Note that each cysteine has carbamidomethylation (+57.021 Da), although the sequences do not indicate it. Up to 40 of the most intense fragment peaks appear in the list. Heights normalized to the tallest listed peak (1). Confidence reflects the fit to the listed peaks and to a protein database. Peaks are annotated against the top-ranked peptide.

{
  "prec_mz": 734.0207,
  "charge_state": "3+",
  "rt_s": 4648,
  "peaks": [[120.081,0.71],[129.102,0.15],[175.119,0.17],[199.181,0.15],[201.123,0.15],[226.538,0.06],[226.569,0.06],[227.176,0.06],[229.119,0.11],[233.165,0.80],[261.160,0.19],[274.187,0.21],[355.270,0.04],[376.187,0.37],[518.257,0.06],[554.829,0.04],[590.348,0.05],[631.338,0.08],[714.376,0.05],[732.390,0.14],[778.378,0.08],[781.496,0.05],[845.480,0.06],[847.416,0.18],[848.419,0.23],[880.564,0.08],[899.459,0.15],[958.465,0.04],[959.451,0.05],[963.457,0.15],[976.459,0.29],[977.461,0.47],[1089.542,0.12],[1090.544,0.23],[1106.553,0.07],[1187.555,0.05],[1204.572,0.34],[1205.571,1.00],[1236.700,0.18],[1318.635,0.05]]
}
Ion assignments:
y1 175.119
y2 274.187
y4 518.257
y5 631.338
y6 778.378
y8 963.457
b3 355.270
b7 845.480
b9 1106.553
y6-CH4SO 714.376
y8-CH4SO 899.459
immonium F 120.081
Candidate sequences:
  KLIFDVEM[+15.9949]NMGQM[+15.9949]LEDVR | 70%
  KLIFDVEMNM[+15.9949]GQM[+15.9949]LEDVR | 25%
Protein's organism: Fervidobacterium pennivorans
Precursor neutral mass: 2199.040 Da
Probably co-isolated: FIDIEDSEEVLR/2 at m/z 732.86, with b2 261.160, b3 376.187, y6 732.390, y7 847.416, y8 976.459, y9 1089.542, y10 1204.572

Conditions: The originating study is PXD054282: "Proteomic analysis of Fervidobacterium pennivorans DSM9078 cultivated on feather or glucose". Sample: Fervidobacterium pennivorans DSM 9078. Recorded for this sample: strain: DSM 9078; genome: CP003260. Proteolytic enzyme: trypsin. Acquisition was done on Orbitrap Exploris 480.